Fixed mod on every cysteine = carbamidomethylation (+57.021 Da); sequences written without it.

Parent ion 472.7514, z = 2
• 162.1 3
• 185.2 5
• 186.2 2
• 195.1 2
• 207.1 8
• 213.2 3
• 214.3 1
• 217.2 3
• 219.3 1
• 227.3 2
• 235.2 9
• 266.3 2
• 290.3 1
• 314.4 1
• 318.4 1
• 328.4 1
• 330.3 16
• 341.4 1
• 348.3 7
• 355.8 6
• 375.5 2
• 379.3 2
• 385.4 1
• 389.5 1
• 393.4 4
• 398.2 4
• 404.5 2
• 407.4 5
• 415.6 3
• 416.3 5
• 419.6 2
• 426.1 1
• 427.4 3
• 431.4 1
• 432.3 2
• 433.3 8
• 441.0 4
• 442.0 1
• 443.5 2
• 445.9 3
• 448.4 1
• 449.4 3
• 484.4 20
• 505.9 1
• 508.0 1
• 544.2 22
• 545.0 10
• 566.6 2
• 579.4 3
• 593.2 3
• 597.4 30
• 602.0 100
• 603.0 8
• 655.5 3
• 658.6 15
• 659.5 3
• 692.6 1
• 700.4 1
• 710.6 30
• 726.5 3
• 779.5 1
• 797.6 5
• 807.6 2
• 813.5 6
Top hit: FSLLGHASI
Probability correct: 99%
Modifications: none
Calculated mass: 943.5127 Da
Error: -25.9 ppm
Share of listed intensity explained: 39%
Bond coverage: 8 of 8
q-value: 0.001
Protein match: C4b-binding protein alpha chain (C4BPA, P04003)
Species: Homo sapiens
Fragment ions: 207.1 is a2; 217.2 is b2-H2O; 235.2 is b2; 330.3 is b3-H2O; 348.3 is b3; 355.8 is y7++; 427.4 is y4; 433.3 is a4; 484.4 is y5; 579.4 is y6-H2O; 597.4 is y6; 655.5 is b6; 710.6 is y7; 726.5 is b7; 797.6 is y8; 813.5 is b8

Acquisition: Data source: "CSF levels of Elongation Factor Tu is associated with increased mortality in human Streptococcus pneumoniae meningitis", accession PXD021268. The sample was taken from Homo sapiens. Sample conditions: material: cerebrospinal fluid; clinical group: pneumococcal meningitis; time: hospital admission, before antibiotics. The enzyme used for digestion was trypsin. Peptides were fragmented with CID and the spectra were recorded on LTQ Orbitrap. MS2 resolution: low (0.5 m/z tolerance).